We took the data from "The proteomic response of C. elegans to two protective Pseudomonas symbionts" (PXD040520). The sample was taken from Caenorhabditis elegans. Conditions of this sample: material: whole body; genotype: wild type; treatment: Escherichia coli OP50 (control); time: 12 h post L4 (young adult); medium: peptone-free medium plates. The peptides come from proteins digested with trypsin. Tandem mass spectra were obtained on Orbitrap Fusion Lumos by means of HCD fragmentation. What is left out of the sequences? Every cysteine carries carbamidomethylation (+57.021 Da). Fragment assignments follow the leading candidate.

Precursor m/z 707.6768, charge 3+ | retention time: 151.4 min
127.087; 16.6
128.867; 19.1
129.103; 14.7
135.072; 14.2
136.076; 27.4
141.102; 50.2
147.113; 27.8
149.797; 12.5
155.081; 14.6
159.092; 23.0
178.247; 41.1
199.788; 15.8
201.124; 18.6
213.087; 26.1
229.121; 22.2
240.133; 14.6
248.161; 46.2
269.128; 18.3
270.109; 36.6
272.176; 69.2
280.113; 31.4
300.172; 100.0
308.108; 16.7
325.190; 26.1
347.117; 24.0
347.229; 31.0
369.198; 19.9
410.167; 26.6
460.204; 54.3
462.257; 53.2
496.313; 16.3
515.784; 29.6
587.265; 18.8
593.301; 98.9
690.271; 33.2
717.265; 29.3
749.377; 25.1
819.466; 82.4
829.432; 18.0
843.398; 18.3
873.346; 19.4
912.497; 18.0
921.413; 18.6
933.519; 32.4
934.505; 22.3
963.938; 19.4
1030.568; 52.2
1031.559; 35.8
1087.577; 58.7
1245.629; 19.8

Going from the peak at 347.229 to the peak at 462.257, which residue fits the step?
The spacing comes out at 115.028. That corresponds to aspartate (D), residue mass 115.027.

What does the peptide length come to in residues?
Residues: 19.

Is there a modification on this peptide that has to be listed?
Modifications to report: none.

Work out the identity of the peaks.
m/z 147.113: y_1
m/z 248.161: y_2
m/z 347.229: y_3
m/z 462.257: y_4
m/z 593.301: y_5
m/z 819.466: y_7
m/z 933.519: y_8
m/z 1030.568: y_9
m/z 515.784: y_9^2+
m/z 1087.577: y_10
m/z 300.172: b_2
m/z 460.204: b_3
m/z 129.103: y_1-H2O
m/z 749.377: y_15-NH3^2+
m/z 272.176: a_2
m/z 127.087: int GP-CO
m/z 155.081: int GP
m/z 201.124: int VT
m/z 213.087: int PD
m/z 270.109: int GPD
m/z 280.113: int CF-CO
m/z 308.108: int CF
m/z 325.190: int PNL
m/z 347.117: int WC
m/z 159.092: immonium W

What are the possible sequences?
IWCFGPDGTGPNLLMDVTK (confidence 0.99)